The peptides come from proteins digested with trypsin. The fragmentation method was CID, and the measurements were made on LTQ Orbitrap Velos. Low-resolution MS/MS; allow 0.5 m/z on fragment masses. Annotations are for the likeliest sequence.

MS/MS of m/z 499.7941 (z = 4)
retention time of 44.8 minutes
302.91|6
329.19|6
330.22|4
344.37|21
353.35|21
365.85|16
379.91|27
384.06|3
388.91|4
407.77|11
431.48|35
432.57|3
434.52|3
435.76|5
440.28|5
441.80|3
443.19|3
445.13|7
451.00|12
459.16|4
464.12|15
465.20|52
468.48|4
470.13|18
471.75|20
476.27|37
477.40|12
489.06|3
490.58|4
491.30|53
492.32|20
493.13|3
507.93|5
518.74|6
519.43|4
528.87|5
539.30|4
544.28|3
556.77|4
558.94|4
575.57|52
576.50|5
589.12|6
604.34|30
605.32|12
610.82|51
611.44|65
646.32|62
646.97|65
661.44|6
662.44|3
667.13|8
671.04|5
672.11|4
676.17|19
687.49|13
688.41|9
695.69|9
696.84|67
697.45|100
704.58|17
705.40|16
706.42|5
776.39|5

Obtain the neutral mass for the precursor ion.
Computed: 1995.147 Da. Method: (m/z − 1.00728) × 4.

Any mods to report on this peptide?
Yes, it is modified: a TMT 6/10/11-plex tag on the N-terminus.

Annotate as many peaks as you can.
y3 +GPR	329.19
y4 +F	476.27
y6 +GI	646.32
y10^2+	575.57
y11^2+ +A	610.82
y11^3+	407.77
y12^3+ +A	431.48
y13^2+ +T	696.84
y13^3+	465.20
b2 +(+229.16)-NF	491.30
b3 +L	604.34
b4^2+ +T	353.35
b5 +A	776.39
b8^2+ +AIR	558.94
b10^2+ +PH	676.17
b11^2+ +G	704.58
b11^3+	470.13
b4-H2O	687.49
b10-H2O^2+	667.13
y4 13C	477.40
b2 13C	492.32
b3 13C	605.32

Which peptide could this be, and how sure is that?
(+229.16)-NFLTAAIRPHGIFGPR
ID confidence: confident

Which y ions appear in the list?
y3, y4, y6, y10, y11, y12 and y13.

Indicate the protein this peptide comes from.
Sterol-4-alpha-carboxylate 3-dehydrogenase, decarboxylating (Nsdhl, Q9R1J0), residues 181 to 196.